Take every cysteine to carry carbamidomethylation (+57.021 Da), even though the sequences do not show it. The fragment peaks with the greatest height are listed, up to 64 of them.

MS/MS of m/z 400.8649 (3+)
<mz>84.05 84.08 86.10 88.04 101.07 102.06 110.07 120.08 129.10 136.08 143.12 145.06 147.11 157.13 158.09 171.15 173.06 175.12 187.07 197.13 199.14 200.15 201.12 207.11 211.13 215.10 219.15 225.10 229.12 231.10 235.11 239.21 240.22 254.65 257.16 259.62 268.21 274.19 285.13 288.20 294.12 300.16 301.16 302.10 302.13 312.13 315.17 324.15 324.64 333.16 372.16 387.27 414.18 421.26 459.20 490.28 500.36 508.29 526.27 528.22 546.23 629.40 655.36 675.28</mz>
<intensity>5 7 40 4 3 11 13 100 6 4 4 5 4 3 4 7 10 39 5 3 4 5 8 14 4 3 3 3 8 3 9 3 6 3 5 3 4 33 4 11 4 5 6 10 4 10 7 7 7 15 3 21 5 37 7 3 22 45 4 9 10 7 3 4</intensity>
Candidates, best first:
- SSHFSFSFVR [near certain]
Modified residues: none; Precursor mass error: +0.4 ppm; Explained intensity: 54%; Bonds covered: 7 of 9; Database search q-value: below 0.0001; Measured neutral mass: 1199.573 Da; Stretches of unproven order: S1-H3
Marked peaks: y1 at 175.12, y2 at 274.19, y3 at 421.26, y3^2 at 211.13, y4 at 508.29, y4^2 at 254.65, y5 at 655.36, b3 at 312.13, b4 at 459.20, b5 at 546.23, y1-NH3 at 158.09, y2-NH3 at 257.16, y4-H2O at 490.28, b3-H2O at 294.12, b5-H2O at 528.22, b6-H2O at 675.28, internal-FS-CO at 207.11, internal-SH at 225.10, internal-FS at 235.11, internal-HF at 285.13, Imm-H at 110.07, Imm-F at 120.08

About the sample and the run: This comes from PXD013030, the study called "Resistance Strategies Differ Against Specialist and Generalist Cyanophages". Conditions of this sample: organism: Synechococcus; treatment: uninfected. Digest: trypsin. Acquisition details: instrument Q Exactive, fragmentation HCD.